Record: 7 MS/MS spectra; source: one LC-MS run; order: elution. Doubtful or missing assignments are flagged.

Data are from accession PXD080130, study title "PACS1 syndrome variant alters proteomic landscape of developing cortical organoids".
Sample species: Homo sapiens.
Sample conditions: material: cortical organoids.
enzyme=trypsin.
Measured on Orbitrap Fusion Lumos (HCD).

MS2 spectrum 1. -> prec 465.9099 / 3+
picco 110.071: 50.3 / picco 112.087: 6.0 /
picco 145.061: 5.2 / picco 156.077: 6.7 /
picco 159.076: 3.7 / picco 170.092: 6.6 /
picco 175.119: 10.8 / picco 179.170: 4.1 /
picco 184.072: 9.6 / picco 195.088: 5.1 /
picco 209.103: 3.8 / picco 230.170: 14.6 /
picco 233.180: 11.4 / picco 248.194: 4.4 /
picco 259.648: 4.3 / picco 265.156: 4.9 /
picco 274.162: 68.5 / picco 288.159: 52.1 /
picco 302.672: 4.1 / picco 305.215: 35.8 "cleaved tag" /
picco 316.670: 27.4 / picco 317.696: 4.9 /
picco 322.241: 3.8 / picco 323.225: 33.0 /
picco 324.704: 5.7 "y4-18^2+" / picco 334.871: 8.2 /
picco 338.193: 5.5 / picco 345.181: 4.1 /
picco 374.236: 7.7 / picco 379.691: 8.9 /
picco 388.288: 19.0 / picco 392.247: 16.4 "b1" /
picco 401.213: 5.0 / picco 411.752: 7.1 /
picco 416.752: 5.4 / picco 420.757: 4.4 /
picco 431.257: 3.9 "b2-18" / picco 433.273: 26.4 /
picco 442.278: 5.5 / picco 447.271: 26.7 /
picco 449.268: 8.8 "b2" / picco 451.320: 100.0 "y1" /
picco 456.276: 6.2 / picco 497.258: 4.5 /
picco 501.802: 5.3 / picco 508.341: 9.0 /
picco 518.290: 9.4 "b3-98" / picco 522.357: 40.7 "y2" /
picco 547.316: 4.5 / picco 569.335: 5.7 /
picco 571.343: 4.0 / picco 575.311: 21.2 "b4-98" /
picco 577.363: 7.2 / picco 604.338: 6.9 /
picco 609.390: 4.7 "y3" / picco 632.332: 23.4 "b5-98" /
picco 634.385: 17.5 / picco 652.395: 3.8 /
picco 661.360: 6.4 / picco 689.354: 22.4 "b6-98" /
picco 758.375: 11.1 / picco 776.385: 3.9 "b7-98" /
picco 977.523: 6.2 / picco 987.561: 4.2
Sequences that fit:
1. [TMTpro]-SGS[Phospho]GGGSAK[TMTpro] | 99%
Modifications: a TMTpro tag on the N-terminus, phosphorylation on S3 and a TMTpro tag on K9; Precursor mass error: +1.9 ppm; Matched intensity: 34%; Bond coverage: 5 of 8; Protein's organism: Homo sapiens

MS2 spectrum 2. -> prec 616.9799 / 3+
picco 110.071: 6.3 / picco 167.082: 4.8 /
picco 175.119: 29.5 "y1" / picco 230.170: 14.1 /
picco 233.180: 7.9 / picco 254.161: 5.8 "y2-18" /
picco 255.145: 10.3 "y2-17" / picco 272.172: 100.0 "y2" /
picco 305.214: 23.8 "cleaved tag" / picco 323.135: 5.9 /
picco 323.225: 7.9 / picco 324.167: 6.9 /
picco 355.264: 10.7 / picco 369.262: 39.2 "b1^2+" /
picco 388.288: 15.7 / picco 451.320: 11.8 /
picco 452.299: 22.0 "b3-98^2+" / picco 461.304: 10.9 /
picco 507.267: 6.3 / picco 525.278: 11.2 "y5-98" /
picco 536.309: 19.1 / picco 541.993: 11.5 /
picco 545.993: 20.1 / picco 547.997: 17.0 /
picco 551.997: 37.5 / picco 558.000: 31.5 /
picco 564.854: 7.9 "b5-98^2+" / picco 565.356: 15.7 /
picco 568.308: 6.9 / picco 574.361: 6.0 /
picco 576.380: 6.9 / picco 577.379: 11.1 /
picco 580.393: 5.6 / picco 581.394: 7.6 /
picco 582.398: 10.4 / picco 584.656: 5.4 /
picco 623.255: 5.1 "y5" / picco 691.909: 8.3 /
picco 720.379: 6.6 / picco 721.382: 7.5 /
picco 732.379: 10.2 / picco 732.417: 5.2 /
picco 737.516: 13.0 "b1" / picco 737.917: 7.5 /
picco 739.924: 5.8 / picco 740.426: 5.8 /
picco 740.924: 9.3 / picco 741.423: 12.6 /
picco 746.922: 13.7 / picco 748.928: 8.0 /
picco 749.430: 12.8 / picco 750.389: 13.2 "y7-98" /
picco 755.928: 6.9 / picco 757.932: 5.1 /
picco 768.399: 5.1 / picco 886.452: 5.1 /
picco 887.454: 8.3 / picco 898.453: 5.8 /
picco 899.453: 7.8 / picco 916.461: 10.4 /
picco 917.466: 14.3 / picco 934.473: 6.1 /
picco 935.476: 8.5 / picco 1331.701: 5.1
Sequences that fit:
1. [TMTpro]-K[TMTpro]PS[Phospho]PQPSS[Phospho]PR | 95%
Modifications: a TMTpro tag on the N-terminus, a TMTpro tag on K1, phosphorylation on S3 and phosphorylation on S8; Precursor mass error: -0.8 ppm; Matched intensity: 35%; Bond coverage: 4 of 9; Protein's organism: Homo sapiens

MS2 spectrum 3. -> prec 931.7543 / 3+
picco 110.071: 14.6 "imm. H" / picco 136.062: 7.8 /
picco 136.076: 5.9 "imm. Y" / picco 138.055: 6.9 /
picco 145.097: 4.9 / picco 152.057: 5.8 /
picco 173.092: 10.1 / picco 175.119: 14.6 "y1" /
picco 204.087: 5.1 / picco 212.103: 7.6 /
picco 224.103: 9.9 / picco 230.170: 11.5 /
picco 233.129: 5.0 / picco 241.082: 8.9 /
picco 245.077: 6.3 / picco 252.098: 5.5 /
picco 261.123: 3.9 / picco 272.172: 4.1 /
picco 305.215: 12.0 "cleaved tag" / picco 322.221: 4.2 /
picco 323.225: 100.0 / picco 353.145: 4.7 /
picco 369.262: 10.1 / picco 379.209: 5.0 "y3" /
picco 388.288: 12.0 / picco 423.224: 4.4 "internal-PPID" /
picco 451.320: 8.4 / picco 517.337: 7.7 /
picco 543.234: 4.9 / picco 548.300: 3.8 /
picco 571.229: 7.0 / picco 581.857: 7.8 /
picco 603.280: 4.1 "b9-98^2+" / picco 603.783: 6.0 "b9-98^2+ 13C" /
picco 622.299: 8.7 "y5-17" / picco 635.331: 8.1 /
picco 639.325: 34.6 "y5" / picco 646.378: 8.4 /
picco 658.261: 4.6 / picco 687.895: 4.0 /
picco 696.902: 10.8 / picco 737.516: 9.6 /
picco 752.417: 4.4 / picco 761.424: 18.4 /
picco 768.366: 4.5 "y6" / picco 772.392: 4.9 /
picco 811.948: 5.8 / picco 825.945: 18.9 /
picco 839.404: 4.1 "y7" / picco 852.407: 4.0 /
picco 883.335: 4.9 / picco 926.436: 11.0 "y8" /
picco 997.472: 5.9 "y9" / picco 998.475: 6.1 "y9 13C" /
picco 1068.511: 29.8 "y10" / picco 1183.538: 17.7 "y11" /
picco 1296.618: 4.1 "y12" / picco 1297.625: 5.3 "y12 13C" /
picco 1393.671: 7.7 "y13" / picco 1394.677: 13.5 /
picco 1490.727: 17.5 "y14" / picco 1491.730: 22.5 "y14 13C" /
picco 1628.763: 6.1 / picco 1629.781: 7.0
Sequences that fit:
1. [TMTpro]-TATC[Carbamidomethyl]HSSSS[Phospho]PPIDAASAEPYGFR | 45%
2. [TMTpro]-T[Phospho]ATC[Carbamidomethyl]HSSSSPPIDAASAEPYGFR | 20%
3. [TMTpro]-TATC[Carbamidomethyl]HS[Phospho]SSSPPIDAASAEPYGFR | 10%
4. [TMTpro]-TATC[Carbamidomethyl]HSS[Phospho]SSPPIDAASAEPYGFR | 5%
5. something else | 20%
Protein's organism: Homo sapiens

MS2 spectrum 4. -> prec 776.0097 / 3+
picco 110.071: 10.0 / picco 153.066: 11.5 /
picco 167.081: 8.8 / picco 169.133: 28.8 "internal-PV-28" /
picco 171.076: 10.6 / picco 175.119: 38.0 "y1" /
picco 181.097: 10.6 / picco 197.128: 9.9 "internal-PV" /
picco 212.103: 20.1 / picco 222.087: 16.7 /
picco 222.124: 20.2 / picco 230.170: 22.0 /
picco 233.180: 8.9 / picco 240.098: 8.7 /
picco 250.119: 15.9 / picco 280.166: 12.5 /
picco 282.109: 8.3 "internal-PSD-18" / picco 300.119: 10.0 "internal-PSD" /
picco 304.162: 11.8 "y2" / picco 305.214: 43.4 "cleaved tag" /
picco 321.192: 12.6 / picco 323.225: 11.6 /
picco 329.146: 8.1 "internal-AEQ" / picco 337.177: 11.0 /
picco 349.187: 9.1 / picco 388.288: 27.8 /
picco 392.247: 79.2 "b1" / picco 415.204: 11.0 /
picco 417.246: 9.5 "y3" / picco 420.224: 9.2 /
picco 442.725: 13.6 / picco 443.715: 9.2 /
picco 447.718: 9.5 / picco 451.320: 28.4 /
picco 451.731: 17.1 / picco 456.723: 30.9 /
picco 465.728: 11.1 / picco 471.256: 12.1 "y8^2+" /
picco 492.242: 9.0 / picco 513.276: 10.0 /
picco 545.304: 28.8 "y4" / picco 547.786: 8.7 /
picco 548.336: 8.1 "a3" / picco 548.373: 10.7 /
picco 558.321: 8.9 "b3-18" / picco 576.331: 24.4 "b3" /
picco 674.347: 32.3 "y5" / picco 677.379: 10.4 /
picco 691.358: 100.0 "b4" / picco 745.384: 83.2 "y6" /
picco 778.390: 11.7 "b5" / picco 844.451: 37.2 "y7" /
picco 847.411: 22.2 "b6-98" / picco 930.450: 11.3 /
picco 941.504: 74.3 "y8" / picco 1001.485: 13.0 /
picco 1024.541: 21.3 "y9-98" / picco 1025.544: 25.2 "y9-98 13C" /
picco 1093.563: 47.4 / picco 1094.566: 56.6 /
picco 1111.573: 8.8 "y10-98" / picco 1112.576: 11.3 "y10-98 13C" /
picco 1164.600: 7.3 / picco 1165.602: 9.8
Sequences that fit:
1. [TMTpro]-SPSDSS[Phospho]TAST[Phospho]PVAEQIER | 60%
2. [TMTpro]-SPSDSST[Phospho]AST[Phospho]PVAEQIER | 25%
3. [TMTpro]-SPSDSS[Phospho]TAS[Phospho]TPVAEQIER | 5%
Protein's organism: Homo sapiens

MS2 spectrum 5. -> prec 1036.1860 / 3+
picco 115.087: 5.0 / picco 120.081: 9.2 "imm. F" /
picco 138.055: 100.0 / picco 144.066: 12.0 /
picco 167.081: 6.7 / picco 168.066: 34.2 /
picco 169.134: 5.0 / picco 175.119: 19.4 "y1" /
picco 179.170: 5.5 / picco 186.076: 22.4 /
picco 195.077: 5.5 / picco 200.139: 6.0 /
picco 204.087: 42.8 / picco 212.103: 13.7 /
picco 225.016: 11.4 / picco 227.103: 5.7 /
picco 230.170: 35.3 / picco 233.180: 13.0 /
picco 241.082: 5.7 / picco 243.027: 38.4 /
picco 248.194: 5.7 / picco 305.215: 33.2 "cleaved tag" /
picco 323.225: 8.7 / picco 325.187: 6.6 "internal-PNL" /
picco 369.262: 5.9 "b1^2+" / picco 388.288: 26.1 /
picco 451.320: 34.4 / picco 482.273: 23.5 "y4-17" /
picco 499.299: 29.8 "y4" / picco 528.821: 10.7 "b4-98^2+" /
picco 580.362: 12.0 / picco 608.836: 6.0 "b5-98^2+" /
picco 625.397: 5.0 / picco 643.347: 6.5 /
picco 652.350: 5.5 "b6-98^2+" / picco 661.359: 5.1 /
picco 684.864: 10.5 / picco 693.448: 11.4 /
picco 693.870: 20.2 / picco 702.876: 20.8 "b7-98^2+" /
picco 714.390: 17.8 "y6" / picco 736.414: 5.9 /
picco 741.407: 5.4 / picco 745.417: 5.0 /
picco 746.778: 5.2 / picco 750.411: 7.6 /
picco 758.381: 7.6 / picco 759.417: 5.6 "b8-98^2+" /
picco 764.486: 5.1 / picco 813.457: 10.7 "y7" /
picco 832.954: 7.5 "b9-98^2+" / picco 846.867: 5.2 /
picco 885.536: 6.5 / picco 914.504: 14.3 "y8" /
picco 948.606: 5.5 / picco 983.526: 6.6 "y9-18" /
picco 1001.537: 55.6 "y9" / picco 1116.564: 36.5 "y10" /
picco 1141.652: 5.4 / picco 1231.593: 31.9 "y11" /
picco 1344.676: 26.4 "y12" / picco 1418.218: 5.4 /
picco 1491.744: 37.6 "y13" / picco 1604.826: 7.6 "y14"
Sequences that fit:
1. [TMTpro]-K[TMTpro]YS[Phospho]SC[Carbamidomethyl]STIFLDDSTVSQPNLR | 50%
2. [TMTpro]-K[TMTpro]YSS[Phospho]C[Carbamidomethyl]STIFLDDSTVSQPNLR | 45%
Protein's organism: Homo sapiens

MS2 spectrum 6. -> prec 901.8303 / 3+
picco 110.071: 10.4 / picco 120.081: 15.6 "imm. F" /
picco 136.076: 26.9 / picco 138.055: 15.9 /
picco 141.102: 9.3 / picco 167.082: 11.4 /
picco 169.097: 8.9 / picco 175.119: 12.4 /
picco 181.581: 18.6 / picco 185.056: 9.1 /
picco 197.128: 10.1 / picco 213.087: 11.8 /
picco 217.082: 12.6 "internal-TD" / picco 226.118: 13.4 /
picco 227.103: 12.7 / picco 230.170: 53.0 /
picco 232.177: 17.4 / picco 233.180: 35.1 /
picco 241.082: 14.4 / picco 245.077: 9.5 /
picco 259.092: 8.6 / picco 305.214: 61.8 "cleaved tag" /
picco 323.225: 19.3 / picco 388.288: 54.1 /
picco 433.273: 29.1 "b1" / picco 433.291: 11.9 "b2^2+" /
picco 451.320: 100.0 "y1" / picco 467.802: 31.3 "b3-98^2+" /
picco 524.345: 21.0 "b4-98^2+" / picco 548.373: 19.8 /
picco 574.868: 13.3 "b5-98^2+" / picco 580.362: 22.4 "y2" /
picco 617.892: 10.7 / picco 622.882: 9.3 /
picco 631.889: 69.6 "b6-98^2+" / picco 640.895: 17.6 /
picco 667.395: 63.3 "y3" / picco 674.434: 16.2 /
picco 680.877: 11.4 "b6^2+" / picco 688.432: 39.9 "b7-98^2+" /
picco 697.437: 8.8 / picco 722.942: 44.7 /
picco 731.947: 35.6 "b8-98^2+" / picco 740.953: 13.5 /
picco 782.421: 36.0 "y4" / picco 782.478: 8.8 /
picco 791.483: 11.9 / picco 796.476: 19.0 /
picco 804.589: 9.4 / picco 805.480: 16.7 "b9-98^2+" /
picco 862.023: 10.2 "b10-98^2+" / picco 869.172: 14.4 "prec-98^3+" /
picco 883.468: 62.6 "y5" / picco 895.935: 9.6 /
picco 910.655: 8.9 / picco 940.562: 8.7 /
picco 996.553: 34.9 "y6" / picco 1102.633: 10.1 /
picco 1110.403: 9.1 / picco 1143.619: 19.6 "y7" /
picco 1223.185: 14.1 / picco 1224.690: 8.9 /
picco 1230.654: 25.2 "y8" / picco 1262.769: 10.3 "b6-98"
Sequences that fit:
1. [TMTpro]-QK[TMTpro]S[Phospho]LTNLSFLTDSEK[TMTpro] | 99%
Modifications: a TMTpro tag on the N-terminus, a TMTpro tag on K2, phosphorylation on S3 and a TMTpro tag on K15; Precursor mass error: -0.8 ppm; Matched intensity: 55%; Bond coverage: 11 of 14; Protein's organism: Homo sapiens

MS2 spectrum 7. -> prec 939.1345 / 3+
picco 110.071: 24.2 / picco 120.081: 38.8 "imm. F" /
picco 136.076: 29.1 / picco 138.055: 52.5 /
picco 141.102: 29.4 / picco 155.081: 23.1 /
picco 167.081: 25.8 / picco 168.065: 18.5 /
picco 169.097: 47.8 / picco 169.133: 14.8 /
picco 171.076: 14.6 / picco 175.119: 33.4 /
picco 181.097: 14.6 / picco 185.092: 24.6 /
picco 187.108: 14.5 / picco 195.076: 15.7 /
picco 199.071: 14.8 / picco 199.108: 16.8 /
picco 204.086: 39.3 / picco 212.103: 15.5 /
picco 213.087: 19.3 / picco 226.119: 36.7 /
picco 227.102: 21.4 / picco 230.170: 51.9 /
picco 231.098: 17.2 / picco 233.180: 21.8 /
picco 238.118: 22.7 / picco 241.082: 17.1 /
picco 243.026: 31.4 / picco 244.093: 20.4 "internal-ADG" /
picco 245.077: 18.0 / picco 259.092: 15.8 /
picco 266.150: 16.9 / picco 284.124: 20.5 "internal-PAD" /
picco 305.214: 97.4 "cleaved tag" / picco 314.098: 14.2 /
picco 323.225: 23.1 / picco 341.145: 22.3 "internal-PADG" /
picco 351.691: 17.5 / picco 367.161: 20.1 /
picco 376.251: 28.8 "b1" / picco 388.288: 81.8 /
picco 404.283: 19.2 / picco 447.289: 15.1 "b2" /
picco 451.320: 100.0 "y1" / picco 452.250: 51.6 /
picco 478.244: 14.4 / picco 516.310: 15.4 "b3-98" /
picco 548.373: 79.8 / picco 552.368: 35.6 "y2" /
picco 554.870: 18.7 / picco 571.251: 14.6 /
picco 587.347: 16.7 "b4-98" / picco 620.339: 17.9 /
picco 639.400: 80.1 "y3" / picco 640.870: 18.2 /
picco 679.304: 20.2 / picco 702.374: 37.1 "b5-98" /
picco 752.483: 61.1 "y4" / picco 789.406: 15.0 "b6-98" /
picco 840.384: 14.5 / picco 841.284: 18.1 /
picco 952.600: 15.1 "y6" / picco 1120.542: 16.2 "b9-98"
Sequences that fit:
1. [TMTpro]-AAS[Phospho]ADSTTEGTPADGFTVLSTK[TMTpro] | 98%
Modifications: a TMTpro tag on the N-terminus, phosphorylation on S3 and a TMTpro tag on K22; Precursor mass error: -0.2 ppm; Matched intensity: 35%; Bond coverage: 7 of 21; Protein's organism: Homo sapiens